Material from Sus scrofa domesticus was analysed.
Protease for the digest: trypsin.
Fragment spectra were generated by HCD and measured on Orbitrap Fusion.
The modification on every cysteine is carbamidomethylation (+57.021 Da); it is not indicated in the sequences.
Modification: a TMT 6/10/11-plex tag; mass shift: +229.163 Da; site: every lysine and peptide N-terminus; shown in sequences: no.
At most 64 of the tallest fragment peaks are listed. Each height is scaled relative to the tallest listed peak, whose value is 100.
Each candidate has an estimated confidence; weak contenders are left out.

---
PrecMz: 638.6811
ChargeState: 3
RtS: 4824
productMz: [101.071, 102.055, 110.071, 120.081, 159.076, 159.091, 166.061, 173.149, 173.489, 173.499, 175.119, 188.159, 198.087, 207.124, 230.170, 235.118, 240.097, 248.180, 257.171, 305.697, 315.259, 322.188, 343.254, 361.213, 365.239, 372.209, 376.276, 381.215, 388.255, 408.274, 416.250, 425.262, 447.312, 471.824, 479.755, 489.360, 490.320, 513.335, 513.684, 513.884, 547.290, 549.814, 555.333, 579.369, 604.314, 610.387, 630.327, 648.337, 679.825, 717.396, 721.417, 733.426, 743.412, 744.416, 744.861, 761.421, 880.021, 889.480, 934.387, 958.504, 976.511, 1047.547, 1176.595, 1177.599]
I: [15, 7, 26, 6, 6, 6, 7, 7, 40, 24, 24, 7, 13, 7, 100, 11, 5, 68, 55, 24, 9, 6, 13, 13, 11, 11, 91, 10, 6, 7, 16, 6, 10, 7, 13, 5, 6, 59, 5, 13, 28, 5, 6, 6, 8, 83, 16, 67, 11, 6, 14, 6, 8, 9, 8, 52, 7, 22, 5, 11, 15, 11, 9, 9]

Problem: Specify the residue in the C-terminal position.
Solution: Lysine (K).

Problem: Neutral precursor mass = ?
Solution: Applying (m/z − 1.00728) × 3 yields 1913.021 Da.

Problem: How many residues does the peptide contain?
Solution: Length: 12 residues.

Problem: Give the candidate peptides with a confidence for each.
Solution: WMTIQSAEQPHK
Est. probability: 99%

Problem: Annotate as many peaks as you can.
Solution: 101.071 immonium Q, 102.055 immonium E, 110.071 immonium H, 159.076 int. SA, 159.091 immonium W, 207.124 int. PH-CO, 230.170 whole tag, 235.118 int. PH, 257.171 y2++, 305.697 y3++, 361.213 y4-NH3++, 376.276 y1+, 388.255 a1+, 416.250 b1+, 513.335 y2+, 547.290 b2+, 610.387 y3+, 630.327 b3-H2O+, 648.337 b3+, 721.417 y4-NH3+, 733.426 a4+, 743.412 b4-H2O+, 761.421 b4+, 889.480 b5+, 958.504 b6-H2O+, 976.511 b6+, 1047.547 b7+, 1176.595 b8+, 1177.599 b8+ isotope

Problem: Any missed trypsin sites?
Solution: The peptide contains none.